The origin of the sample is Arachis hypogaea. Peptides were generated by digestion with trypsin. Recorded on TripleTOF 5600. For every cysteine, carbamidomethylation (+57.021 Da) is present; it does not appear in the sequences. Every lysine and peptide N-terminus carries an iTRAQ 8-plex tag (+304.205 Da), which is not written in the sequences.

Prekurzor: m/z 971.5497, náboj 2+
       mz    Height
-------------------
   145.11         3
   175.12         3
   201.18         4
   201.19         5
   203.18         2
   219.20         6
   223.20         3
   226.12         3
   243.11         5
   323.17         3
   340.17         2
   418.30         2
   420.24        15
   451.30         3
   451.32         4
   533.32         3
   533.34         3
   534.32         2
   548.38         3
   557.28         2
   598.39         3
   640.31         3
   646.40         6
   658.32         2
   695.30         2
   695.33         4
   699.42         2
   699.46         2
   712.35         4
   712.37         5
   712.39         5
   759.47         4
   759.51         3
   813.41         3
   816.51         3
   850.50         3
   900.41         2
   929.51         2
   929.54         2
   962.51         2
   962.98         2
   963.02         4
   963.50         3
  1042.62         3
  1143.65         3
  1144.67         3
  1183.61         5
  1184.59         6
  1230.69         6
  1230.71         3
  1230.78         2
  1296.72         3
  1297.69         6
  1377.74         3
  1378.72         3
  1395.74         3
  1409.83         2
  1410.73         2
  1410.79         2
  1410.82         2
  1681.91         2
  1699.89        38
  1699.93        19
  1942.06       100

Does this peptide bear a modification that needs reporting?
Negative.

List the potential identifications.
DIILGAEITPPSQQR (99%)

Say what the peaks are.
175.12 [y1], 420.24 [b1], 533.32 [b2], 646.40 [b3], 712.37 [y6], 759.51 [b4], 813.41 [y7], 816.51 [b5], 963.02 [precursor-NH3^2], 1183.61 [y11], 1230.71 [b9], 1296.72 [y12]

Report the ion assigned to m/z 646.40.
mz=646.40; ion=b3; description=the first 3 residues (DII), charge 1+